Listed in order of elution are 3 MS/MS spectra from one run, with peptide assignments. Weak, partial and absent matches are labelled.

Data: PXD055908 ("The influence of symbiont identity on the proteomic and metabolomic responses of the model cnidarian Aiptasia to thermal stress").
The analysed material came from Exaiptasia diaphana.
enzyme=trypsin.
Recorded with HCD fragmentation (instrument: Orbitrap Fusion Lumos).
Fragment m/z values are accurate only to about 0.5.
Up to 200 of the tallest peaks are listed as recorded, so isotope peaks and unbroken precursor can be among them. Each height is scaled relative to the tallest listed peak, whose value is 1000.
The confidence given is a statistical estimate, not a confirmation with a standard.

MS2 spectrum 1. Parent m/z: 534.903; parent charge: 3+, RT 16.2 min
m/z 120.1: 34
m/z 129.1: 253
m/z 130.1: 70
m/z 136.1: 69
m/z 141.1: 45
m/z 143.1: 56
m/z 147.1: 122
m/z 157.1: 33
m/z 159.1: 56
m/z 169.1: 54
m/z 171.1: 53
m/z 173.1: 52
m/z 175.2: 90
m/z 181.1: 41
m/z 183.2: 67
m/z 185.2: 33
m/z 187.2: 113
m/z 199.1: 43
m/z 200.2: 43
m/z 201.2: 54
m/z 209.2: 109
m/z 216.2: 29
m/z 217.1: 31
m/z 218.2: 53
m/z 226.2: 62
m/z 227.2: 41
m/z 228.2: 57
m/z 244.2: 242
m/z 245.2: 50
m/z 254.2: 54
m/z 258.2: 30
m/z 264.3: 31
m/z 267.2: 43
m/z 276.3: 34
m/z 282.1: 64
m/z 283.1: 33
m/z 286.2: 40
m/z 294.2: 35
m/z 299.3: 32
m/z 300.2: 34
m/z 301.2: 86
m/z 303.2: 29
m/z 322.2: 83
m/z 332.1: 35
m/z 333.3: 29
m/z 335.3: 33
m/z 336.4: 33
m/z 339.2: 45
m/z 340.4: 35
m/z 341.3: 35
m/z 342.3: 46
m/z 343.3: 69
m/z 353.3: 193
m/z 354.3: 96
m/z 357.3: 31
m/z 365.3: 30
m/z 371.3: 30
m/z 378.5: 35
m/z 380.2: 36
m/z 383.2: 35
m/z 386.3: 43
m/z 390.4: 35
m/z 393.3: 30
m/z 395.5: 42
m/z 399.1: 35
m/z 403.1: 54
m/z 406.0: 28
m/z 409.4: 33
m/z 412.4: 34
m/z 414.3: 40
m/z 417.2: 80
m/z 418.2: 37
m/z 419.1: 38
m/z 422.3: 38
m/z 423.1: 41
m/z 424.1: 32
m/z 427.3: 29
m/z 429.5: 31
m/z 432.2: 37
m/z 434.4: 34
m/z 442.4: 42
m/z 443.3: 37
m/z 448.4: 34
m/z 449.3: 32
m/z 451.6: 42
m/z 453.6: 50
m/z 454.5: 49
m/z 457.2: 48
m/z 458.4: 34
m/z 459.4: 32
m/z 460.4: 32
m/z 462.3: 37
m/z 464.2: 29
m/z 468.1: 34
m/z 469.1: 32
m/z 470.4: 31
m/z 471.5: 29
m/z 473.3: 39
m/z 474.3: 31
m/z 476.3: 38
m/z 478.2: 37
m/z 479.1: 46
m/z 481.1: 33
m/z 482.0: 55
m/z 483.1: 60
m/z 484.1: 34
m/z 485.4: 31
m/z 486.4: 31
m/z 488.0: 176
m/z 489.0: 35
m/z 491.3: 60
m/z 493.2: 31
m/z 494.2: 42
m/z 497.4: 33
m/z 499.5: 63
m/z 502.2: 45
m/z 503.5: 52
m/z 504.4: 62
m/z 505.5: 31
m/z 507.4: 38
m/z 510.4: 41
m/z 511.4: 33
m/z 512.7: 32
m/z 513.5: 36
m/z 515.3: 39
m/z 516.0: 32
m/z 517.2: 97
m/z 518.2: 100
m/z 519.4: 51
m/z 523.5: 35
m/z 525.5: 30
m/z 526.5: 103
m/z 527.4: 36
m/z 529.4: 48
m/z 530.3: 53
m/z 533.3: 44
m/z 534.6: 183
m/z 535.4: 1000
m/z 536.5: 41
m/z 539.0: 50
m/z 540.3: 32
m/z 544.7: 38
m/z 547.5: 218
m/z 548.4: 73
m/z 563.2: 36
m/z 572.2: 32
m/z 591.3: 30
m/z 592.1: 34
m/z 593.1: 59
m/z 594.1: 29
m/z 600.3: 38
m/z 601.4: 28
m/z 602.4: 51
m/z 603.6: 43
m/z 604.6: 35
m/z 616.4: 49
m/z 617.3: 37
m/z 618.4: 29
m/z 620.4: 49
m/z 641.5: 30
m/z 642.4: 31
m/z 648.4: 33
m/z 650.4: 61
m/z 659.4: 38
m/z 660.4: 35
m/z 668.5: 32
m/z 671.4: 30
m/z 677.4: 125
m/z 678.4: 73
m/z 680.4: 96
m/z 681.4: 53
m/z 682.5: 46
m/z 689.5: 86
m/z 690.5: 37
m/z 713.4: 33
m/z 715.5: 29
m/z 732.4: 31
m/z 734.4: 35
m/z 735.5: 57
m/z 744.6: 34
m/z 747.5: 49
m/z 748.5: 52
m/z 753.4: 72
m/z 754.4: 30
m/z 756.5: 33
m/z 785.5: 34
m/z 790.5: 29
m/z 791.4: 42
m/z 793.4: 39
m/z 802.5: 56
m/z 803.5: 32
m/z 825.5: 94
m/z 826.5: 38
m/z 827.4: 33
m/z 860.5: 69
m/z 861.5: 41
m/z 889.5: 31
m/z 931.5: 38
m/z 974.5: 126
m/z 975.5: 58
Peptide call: not identified

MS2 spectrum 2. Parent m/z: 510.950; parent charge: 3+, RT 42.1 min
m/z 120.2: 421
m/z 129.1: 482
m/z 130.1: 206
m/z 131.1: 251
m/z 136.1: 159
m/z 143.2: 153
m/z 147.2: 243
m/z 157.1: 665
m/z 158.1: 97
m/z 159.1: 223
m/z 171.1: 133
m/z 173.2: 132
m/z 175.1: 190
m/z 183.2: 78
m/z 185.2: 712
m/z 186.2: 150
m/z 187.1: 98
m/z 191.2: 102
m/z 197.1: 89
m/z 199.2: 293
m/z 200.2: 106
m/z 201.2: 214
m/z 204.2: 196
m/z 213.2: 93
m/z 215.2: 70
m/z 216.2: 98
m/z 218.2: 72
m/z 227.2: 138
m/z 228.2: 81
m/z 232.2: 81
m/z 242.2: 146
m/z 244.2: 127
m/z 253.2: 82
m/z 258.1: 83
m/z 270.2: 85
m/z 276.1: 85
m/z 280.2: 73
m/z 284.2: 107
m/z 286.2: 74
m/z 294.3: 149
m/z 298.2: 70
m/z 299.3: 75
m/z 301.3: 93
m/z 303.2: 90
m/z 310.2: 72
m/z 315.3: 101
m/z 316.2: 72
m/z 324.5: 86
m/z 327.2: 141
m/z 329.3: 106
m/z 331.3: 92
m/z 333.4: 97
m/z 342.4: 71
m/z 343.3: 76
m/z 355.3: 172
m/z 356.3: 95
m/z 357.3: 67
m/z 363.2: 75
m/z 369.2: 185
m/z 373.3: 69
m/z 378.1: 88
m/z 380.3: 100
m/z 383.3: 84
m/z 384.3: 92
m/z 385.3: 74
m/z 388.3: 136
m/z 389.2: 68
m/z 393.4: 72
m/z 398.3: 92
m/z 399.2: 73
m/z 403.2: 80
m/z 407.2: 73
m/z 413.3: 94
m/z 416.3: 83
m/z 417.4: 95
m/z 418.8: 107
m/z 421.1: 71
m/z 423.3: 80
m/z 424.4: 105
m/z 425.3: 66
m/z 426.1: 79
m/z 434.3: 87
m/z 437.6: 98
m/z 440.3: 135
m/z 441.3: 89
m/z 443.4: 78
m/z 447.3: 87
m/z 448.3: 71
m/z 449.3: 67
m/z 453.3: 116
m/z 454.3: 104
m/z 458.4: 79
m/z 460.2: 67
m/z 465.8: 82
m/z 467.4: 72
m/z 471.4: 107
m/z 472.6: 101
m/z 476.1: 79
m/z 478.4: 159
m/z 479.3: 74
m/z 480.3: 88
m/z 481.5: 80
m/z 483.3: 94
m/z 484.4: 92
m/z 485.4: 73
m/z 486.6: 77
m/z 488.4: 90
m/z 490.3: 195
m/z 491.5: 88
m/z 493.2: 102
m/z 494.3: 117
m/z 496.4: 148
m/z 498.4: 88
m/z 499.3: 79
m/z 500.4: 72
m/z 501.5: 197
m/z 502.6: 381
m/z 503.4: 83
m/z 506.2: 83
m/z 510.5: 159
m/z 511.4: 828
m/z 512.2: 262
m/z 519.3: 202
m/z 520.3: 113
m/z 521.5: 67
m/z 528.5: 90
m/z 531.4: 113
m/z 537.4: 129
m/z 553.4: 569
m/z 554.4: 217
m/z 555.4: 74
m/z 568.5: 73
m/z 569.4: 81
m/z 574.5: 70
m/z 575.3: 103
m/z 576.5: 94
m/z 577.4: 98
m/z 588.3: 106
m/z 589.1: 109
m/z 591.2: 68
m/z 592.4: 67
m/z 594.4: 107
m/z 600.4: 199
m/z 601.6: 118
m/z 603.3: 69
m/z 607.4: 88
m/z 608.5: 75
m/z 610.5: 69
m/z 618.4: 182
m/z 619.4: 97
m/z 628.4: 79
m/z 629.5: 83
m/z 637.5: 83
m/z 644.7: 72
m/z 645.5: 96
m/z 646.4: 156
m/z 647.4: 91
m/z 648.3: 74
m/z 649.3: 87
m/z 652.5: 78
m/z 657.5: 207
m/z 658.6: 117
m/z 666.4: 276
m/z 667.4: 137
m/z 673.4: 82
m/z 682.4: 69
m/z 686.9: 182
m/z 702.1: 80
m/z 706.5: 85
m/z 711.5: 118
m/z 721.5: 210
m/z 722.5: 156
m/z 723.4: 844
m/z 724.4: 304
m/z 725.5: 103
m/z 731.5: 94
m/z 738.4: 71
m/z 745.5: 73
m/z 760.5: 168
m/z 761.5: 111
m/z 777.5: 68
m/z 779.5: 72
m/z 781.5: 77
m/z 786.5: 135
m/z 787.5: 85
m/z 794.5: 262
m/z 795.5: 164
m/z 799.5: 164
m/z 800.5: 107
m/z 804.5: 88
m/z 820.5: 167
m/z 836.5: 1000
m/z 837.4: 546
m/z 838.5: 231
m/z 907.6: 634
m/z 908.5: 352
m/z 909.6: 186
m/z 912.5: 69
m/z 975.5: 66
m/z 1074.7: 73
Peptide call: SAGIKVETVDDLVGK, 90%
Chemical formula: C66H115N17O24; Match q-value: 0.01; Source protein: Electron transfer flavoprotein subunit beta (A0A913XH80); Protein positions: 234-248
Fragment ions: 129.1 = y1-H2O; 131.1 = a2; 147.2 = y1; 159.1 = b2; 204.2 = y2; 686.9 = y13 2+; 646.4 = y6; 786.5 = b8; 531.4 = y5; 329.3 = b4; 216.2 = b3; 303.2 = y3; 488.4 = y9 2+; 787.5 = b8 13C; 416.3 = y4; 443.4 = b9 2+; 343.3 = b7 2+; 1074.7 = y10; 745.5 = y7; 373.3 = y7 2+; 975.5 = y9

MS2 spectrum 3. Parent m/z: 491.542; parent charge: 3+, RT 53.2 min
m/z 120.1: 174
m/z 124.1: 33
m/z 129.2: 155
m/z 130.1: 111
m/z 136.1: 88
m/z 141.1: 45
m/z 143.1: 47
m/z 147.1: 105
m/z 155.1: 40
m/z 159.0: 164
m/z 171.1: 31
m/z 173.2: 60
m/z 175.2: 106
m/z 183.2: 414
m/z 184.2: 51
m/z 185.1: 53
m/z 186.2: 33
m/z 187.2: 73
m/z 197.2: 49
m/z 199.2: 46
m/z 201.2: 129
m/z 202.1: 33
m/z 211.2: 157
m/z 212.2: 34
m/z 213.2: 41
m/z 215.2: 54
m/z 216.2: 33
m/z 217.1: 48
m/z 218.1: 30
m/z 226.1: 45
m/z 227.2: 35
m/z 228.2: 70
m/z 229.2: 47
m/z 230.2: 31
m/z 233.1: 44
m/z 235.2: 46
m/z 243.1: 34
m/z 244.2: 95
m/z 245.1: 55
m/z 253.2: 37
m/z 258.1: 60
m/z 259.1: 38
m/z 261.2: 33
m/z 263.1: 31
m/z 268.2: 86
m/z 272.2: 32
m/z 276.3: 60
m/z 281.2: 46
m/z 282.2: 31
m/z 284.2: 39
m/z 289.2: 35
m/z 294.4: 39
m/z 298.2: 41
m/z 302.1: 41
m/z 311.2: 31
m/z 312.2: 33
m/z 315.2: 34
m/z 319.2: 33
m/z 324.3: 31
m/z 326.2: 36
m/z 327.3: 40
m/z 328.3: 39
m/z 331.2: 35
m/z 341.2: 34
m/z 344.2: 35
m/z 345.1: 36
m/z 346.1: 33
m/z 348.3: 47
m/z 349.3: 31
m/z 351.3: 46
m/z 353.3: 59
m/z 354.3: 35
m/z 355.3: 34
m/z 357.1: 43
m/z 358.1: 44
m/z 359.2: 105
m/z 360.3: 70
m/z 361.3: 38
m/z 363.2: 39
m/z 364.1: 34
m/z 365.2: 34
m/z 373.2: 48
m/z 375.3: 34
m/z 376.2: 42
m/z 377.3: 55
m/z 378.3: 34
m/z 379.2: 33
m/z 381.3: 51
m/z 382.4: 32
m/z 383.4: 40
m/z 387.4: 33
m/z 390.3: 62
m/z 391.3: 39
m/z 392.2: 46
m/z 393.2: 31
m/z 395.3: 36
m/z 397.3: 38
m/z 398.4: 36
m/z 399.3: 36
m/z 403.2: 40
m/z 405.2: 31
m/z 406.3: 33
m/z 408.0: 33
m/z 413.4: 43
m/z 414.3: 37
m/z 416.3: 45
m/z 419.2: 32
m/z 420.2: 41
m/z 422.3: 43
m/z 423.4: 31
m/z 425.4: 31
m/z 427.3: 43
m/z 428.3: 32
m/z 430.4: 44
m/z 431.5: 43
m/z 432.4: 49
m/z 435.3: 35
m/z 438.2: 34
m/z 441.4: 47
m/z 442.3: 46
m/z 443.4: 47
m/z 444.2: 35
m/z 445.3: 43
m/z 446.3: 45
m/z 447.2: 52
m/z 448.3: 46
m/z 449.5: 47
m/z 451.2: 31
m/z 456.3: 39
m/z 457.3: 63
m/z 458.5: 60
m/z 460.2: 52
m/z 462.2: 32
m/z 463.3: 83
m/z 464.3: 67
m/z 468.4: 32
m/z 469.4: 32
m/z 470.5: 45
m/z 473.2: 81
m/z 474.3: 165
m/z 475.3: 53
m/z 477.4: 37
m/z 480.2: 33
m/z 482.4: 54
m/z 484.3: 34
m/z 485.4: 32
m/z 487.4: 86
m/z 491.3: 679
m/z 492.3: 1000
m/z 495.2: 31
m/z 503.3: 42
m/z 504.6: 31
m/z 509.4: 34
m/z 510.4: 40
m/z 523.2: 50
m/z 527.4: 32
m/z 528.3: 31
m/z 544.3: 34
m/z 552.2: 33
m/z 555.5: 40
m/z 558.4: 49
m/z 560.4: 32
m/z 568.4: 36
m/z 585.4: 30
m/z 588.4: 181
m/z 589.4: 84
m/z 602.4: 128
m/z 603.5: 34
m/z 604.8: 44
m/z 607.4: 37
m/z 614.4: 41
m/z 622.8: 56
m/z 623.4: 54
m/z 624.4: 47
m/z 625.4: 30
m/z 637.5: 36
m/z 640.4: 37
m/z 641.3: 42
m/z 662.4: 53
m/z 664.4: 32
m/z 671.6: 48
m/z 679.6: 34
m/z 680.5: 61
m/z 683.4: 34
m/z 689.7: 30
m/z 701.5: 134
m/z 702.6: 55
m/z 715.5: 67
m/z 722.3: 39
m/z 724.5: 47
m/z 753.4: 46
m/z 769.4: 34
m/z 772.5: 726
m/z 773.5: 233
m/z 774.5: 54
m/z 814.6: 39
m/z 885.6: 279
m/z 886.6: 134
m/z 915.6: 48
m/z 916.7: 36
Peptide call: unassigned